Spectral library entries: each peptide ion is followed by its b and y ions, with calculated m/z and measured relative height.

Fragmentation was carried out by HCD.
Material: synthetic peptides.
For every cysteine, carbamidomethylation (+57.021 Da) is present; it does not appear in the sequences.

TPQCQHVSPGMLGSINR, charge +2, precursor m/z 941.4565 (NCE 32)
175.119 8 "y1"
199.108 3 "b2"
289.162 5 "y2"
327.166 2 "b3"
402.246 1 "y3"
487.197 7 "b4"
489.278 3 "y4"
546.299 11 "y5"
612.268 3 "b11++"
615.255 11 "b5"
634.332 6 "y12++"
659.383 8 "y6"
697.321 1 "b13++"
698.362 1 "y13++"
752.314 23 "b6"
778.377 16 "y14++"
790.424 2 "y7"
842.406 9 "y15++"
847.445 5 "y8"
851.383 26 "b7"
890.933 23 "y16++"
938.415 15 "b8"
944.498 66 "y9"
1031.530 100 "y10"
1092.489 1 "b10"
1130.599 41 "y11"
1223.530 3 "b11"
1267.658 34 "y12"
1336.614 2 "b12"
1395.716 10 "y13"
1555.747 10 "y14"
1683.805 4 "y15"

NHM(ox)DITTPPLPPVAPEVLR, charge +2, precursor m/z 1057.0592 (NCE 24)
175.119 6 "y1"
252.109 12 "b2"
399.145 5 "b3"
514.171 6 "b4"
613.367 11 "y5"
627.255 18 "b5"
642.887 5 "y12++"
684.404 5 "y6"
728.303 9 "b6"
829.351 36 "b7"
880.525 4 "y8"
931.508 2 "y17++"
977.578 40 "y9"
1000.038 3 "y18++"
1136.541 17 "b10"
1187.715 6 "y11"
1284.767 100 "y12"
1385.815 15 "y13"
1429.714 3 "b13"
1486.863 19 "y14"
1500.752 4 "b14"
1599.947 5 "y15"
1714.974 4 "y16"
1862.009 6 "y17"

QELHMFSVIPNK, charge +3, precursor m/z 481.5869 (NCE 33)
147.113 8 "y1"
179.608 3 "y3++"
236.150 1 "y4++"
254.629 1 "b4++"
258.108 2 "b2"
261.156 16 "y2"
320.150 1 "b5++"
358.208 100 "y3"
393.684 1 "b6++"
402.734 1 "y7++"
437.200 1 "b7++"
471.293 16 "y4"
508.251 5 "b4"
536.784 2 "y9++"
570.361 4 "y5"
639.292 2 "b5"
657.393 9 "y6"
657.847 1 "y11++"
804.461 4 "y7"
873.392 1 "b7"
935.502 2 "y8"
972.461 1 "b8"
1072.561 1 "y9"
1085.545 1 "b9"

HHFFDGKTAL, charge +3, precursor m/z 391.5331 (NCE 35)
132.102 14 "y1"
138.066 4 "b2++"
203.139 4 "y2"
211.600 2 "b3++"
275.125 100 "b2"
285.135 7 "b4++"
304.187 2 "y3"
342.648 2 "b5++"
371.159 1 "b6++"
422.194 24 "b3"
432.282 2 "y4"
485.730 1 "b8++"
489.303 4 "y5"
569.262 1 "b4"
604.330 3 "y6"
684.289 2 "b5"
741.310 1 "b6"

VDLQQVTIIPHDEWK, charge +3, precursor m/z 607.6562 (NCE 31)
147.113 3 "y1"
215.103 18 "b2"
328.187 7 "b3"
333.192 9 "y2"
357.664 4 "y5++"
406.190 19 "y6++"
456.245 4 "b4"
462.235 3 "y3"
462.732 6 "y7++"
519.274 1 "y8++"
569.798 6 "y9++"
577.262 9 "y4"
584.304 7 "b5"
619.332 3 "y10++"
683.372 5 "b6"
714.321 9 "y5"
747.391 1 "y12++"
784.420 2 "b7"
803.933 1 "y13++"
811.373 100 "y6"
861.446 1 "y14++"
897.504 1 "b8"
924.457 20 "y7"
1037.542 8 "y8"
1138.589 21 "y9"
1237.658 7 "y10"
1365.716 3 "y11"

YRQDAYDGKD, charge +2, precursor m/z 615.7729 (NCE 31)
134.045 1 "y1"
262.140 14 "y2"
317.651 1 "b5++"
319.161 31 "y3"
320.172 8 "b2"
434.188 8 "y4"
448.230 2 "b3"
456.696 2 "b7++"
485.207 1 "b8++"
534.241 1 "y9++"
549.254 5 "b9++"
563.257 28 "b4"
597.251 3 "y5"
634.294 28 "b5"
668.289 6 "y6"
783.316 1 "y7"
797.358 37 "b6"
911.374 3 "y8"
912.385 100 "b7"
969.406 69 "b8"
1097.501 1 "b9"

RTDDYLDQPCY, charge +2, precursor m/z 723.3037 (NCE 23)
182.081 3 "y1"
258.156 1 "b2"
326.140 1 "b5++"
342.112 6 "y2"
373.183 1 "b3"
382.682 1 "b6++"
439.165 94 "y3"
488.210 3 "b4"
504.225 4 "b8++"
552.751 5 "b9++"
567.223 4 "y4"
632.767 4 "b10++"
651.273 6 "b5"
682.250 2 "y5"
764.357 15 "b6"
795.334 1 "y6"
879.384 17 "b7"
958.398 1 "y7"
1007.443 100 "b8"
1104.496 1 "b9"
1264.526 3 "b10"

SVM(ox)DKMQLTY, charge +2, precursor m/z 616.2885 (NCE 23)
182.081 87 "y1"
187.108 10 "b2"
283.129 19 "y2"
475.228 12 "b8++"
523.238 10 "y8++"
525.752 68 "b9++"
836.364 12 "b7"
949.448 17 "b8"
1045.469 14 "y8"
1050.496 100 "b9"